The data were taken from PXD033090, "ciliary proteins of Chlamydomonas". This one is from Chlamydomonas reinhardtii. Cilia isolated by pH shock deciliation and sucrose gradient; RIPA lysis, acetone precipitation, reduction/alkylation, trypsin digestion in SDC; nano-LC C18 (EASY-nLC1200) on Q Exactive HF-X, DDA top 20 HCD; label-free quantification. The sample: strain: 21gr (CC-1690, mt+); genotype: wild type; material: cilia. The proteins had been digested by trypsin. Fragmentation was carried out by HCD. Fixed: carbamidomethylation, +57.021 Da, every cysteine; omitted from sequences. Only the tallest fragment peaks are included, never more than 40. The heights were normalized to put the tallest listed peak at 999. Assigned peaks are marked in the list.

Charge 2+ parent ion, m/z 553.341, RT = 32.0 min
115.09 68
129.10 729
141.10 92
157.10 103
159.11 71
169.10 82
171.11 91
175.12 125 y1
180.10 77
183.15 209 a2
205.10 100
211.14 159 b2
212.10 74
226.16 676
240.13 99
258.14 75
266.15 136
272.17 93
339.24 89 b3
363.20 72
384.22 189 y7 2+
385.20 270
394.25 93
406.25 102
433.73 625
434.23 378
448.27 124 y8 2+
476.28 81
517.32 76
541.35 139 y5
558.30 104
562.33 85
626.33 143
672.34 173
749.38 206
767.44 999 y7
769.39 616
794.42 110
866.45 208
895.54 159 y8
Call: LPKPEVAPVR, probability 90%
Monoisotopic mass: 1104.6655 Da; Matched intensity: 27%; Cleavages seen: 4 of 9; Source protein: Nephrocystin 3-like N-terminal domain-containing protein (CHLRE_01g039500v5, A0A2K3E799); Protein's organism: Chlamydomonas reinhardtii; Measured neutral mass: 1104.667 Da; Order taken from the database: L1-P2, P4-E5, V6-V9
Likely interfering peptide: TMKPPAPAPPNASQPR, charge 3, m/z 553.96; its peaks: 272.17 (y2); 558.30 (y5); 626.33 (b6); 672.34 (y6); 769.39 (y7); 794.42 (b8); 866.45 (y8)